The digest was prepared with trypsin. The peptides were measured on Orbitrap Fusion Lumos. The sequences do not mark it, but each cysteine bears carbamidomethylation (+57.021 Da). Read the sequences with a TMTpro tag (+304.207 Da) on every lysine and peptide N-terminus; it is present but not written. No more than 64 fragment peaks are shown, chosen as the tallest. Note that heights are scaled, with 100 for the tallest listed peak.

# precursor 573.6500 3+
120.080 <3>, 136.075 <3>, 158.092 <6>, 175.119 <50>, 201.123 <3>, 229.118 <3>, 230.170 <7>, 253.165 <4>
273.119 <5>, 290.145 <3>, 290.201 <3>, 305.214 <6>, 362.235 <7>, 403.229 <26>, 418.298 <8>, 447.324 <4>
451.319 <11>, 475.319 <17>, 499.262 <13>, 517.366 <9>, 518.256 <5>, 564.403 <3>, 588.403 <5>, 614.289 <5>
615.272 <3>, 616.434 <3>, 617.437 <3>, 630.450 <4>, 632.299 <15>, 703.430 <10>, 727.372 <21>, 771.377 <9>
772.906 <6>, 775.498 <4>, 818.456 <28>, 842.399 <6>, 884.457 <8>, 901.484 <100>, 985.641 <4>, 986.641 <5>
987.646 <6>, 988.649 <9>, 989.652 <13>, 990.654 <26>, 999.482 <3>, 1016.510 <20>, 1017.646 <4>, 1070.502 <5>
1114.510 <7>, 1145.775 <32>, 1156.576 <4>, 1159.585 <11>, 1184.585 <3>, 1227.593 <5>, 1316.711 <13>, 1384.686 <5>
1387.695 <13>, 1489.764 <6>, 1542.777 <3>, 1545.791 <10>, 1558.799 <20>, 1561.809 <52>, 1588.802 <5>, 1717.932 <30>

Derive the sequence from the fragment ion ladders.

The precursor ion (m/z 573.6500, charge 3+) has a neutral mass of 1717.928 Da.

For the y series, read from the C-terminus and start from water plus a proton (19.018):
y1 175.119: +156.101 = R
y2 290.145: +115.026 = D
y3 403.229: +113.084 = L/I
y4 518.256: +115.027 = D
y5 632.299: +114.043 = N
y7 901.484: +269.185 = a gap (could be L/I + R, in either order)
y8 1016.510: +115.026 = D
Difference between MH+ and the last y ion: 702.43 = a gap (residues unknown)

With a proton (1.007) as the starting point, the b ladder from the N-terminus reads:
b1 362.235: +361.228 = G with the terminal +304.21
b2 475.319: +113.084 = L/I
b3 588.403: +113.084 = L/I
b4 703.430: +115.027 = D
b5 818.456: +115.026 = D
b ion 1316.711: +498.255 = a gap (residues unknown)
Going from the last b ion to the whole peptide (MH+ minus water): 384.21 = a gap (residues unknown)

Putting the steps together: GLLDD[269.185]NDLDR. This is not a full sequence. Mass does not tell L from I, so L stands for either.

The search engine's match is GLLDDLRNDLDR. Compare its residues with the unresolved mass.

LR weighs 269.185, for the gap of 269.185.
Peptide mass: 1717.928 Da (calculated).

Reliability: 0.99
Marked peaks:
158.092,y_1-NH3
175.119,y_1
201.123,LD-CO internal
229.118,LD internal
273.119,y_2-NH3
290.145,y_2
305.214,intact tag
362.235,b_1
403.229,y_3
447.324,a_2
475.319,b_2
499.262,DLRN internal
518.256,y_4
588.403,b_3
614.289,y_5-H2O
615.272,y_5-NH3
632.299,y_5
703.430,b_4
771.377,y_6-NH3
818.456,b_5
884.457,y_7-NH3
901.484,y_7
999.482,y_8-NH3
1016.510,y_8
1114.510,y_9-NH3
1227.593,y_10-NH3
1316.711,b_9